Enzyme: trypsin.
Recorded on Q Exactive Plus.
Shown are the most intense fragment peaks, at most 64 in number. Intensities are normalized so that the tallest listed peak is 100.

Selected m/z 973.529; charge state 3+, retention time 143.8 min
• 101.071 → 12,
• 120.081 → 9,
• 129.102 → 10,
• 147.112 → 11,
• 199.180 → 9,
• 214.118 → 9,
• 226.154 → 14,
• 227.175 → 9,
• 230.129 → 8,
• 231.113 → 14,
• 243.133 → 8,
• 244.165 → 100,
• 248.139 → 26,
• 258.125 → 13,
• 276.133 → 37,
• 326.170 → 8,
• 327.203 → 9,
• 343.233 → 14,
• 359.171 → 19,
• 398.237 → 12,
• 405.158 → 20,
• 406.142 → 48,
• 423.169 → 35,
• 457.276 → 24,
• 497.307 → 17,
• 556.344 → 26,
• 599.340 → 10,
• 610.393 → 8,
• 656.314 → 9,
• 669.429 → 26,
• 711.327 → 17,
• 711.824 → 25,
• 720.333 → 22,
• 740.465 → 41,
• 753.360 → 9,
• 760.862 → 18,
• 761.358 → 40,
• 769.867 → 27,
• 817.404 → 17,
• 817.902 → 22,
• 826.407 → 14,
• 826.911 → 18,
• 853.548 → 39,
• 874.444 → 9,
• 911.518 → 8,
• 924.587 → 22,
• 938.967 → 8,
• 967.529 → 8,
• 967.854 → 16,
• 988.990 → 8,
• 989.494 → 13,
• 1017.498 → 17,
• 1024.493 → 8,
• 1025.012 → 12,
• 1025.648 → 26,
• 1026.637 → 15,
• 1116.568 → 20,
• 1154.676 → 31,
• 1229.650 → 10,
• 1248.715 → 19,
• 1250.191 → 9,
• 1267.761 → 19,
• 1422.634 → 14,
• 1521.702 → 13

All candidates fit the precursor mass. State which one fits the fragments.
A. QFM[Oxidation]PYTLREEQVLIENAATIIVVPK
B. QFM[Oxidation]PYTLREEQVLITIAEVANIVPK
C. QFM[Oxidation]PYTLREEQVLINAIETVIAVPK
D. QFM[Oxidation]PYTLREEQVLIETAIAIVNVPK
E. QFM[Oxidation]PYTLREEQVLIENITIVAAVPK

Candidate D, QFM[Oxidation]PYTLREEQVLIETAIAIVNVPK.

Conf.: 0.99
Fragment ions: {"147.112": "y1", "244.165": "y2", "343.233": "y3", "457.276": "y4", "556.344": "y5", "669.429": "y6", "740.465": "y7", "853.548": "y8", "924.587": "y9", "1154.676": "y11", "1267.761": "y12", "1248.715": "y22++", "276.133": "b2", "423.169": "b3", "720.333": "b11++", "769.867": "b12++", "826.407": "b13++", "129.102": "y1-H2O", "226.154": "y2-H2O", "258.125": "b2-H2O", "359.171": "b3-CH4SO", "405.158": "b3-H2O", "406.142": "b3-NH3", "1422.634": "b11-NH3", "711.327": "b11-H2O++", "711.824": "b11-NH3++", "1521.702": "b12-NH3", "760.862": "b12-H2O++", "761.358": "b12-NH3++", "817.404": "b13-H2O++", "817.902": "b13-NH3++", "874.444": "b14-NH3++", "938.967": "b15-NH3++", "988.990": "b16-H2O++", "1116.568": "b19-H2O++", "101.071": "a1", "248.139": "a2", "967.529": "precursor-H2O+++", "967.854": "precursor-NH3+++", "199.180": "internal LI-CO", "214.118": "internal VN", "227.175": "internal LI", "243.133": "internal IE", "327.203": "internal IVN", "398.237": "internal AIVN", "120.081": "imm F", "826.911": "b13++ isotope", "989.494": "b16-H2O++ isotope"}